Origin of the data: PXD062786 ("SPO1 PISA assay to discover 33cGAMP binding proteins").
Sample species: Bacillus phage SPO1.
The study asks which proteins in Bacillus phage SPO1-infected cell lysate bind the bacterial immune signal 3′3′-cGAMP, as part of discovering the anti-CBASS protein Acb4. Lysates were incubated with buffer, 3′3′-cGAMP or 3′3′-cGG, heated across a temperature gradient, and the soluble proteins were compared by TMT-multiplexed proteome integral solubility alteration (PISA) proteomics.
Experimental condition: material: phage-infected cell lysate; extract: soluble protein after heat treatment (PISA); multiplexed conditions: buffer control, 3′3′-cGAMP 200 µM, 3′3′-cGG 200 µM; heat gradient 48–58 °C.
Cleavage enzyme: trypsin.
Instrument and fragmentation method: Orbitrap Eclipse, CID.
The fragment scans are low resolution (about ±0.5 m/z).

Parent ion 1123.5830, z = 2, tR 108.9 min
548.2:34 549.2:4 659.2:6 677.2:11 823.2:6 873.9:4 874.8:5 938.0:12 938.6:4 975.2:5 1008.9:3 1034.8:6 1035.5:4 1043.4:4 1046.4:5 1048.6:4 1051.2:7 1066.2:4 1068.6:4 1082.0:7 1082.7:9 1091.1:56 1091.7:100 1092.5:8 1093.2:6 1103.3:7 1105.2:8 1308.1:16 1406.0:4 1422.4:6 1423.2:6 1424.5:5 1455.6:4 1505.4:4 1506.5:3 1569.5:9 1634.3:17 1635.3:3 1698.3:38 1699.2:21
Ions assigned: 548.2 (y2) | 677.2 (y3) | 1066.2 (y6) | 823.2 (b5) | 1051.2 (b7) | 1422.4 (b10) | 1569.5 (b11) | 1698.3 (b12) | 659.2 (y3-H2O) | 1505.4 (y10-NH3) | 549.2 (y2 M+1) | 1506.5 (y10-NH3 M+1) | 1699.2 (b12 M+1)
Putative IDs: {"(tmtpro)-SQM(ox)GVDIEQNFEPK(tmtpro)": 0.99}
Mass error: -1.4 ppm
Cleavages seen: 6 of 13
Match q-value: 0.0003